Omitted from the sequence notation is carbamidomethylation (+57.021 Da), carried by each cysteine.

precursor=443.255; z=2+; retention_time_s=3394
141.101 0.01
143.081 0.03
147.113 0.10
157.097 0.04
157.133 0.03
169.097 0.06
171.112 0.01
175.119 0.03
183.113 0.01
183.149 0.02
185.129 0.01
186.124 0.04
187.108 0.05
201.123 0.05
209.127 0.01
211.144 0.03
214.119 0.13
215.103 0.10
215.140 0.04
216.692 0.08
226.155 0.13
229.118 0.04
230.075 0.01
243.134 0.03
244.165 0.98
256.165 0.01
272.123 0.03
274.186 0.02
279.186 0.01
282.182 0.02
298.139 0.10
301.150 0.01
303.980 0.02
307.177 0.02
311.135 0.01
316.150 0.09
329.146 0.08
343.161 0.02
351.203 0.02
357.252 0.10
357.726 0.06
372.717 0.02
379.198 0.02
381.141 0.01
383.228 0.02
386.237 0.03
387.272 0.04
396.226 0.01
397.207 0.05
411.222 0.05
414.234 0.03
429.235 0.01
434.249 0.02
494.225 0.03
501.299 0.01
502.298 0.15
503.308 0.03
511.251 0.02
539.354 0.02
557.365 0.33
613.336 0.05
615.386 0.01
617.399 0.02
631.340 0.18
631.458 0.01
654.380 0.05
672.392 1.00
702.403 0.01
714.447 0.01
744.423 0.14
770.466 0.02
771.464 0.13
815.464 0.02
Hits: {"GGVDLSLPK": "99%"}
Monoisotopic mass: 884.4967 Da
Intensity explained: 72%
Bonds covered: 6 of 8
Protein: AHNAK nucleoprotein (AHNAK, A0A3Q1NE82)
Residues: 4217-4225
Residues whose order the peaks leave open: L5-S6
Matched peaks:
147.113 → y1
244.165 → y2
357.252 → y3
557.365 → y5
279.186 → y5++
672.392 → y6
771.464 → y7
386.237 → y7++
214.119 → b3
329.146 → b4
226.155 → y2-H2O
539.354 → y5-H2O
654.380 → y6-H2O
311.135 → b4-H2O
511.251 → b6-H2O
186.124 → a3
301.150 → a4
434.249 → parent-H2O++
157.097 → int(GV)
183.113 → int(LS-H2O)
183.149 → int(LP-CO)
187.108 → int(VD-CO)
201.123 → int(LS)
211.144 → int(LP)
215.103 → int(VD)
229.118 → int(DL)
272.123 → int(GVD)
298.139 → int(DLS-H2O)
316.150 → int(DLS)
429.235 → int(DLSL)

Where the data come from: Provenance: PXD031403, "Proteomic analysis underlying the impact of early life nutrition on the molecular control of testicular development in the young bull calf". The analysed material came from Bos taurus. Sample details: material: testes parenchyma. Digestion of the proteins employed trypsin. Spectra were recorded on Q Exactive using HCD fragmentation.